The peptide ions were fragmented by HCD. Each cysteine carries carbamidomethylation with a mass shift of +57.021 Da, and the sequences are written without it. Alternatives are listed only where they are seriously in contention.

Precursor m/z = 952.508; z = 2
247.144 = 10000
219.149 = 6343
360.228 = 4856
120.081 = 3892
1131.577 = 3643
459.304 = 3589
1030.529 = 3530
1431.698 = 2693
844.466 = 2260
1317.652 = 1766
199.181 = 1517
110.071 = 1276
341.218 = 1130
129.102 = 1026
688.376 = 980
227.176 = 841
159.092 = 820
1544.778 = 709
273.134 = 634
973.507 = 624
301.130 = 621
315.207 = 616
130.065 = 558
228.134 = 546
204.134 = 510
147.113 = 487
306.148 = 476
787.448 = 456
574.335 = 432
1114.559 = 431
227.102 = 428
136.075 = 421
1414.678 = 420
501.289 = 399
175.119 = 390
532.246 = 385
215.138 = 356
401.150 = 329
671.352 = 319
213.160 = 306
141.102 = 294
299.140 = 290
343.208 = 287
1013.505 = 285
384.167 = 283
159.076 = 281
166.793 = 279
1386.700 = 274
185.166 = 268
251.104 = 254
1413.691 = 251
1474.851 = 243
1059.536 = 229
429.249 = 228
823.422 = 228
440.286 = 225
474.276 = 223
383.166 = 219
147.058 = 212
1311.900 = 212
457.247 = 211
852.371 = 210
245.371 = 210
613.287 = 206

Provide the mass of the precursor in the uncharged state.
Computed: 1903.001 Da. Method: (m/z − 1.00728) × 2.

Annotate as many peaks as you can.
204.134 [y2], 459.304 [y4], 574.335 [y5], 688.376 [y6], 787.448 [y7], 844.466 [y8], 973.507 [y9], 1030.529 [y10], 1131.577 [y11], 1317.652 [y12], 1431.698 [y13], 247.144 [b2], 360.228 [b3], 1544.778 [b14], 343.208 [y3-NH3], 671.352 [y6-NH3], 1013.505 [y10-NH3], 1114.559 [y11-NH3], 1413.691 [y13-H2O], 1414.678 [y13-NH3], 219.149 [a2], 159.076 [int. TG], 185.166 [int. VL-CO], 199.181 [int. LI-CO], 213.160 [int. VL], 227.176 [int. LI], 228.134 [int. IN], 273.134 [int. NW-CO], 301.130 [int. NW], 341.218 [int. LIN], 440.286 [int. VLIN], 120.081 [imm. F], 159.092 [imm. W]

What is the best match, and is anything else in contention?
FVLINWTGEGVNDVRKG
Probability: 99%

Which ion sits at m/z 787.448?
mz=787.448; ion=y7; description=the last 7 residues (VNDVRKG), charge 1+

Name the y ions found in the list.
y2, y4, y5, y6, y7, y8, y9, y10, y11, y12 and y13.

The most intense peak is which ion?
The ion observed at m/z 247.144 is b2. It represents the first 2 residues (FV), charge 1+.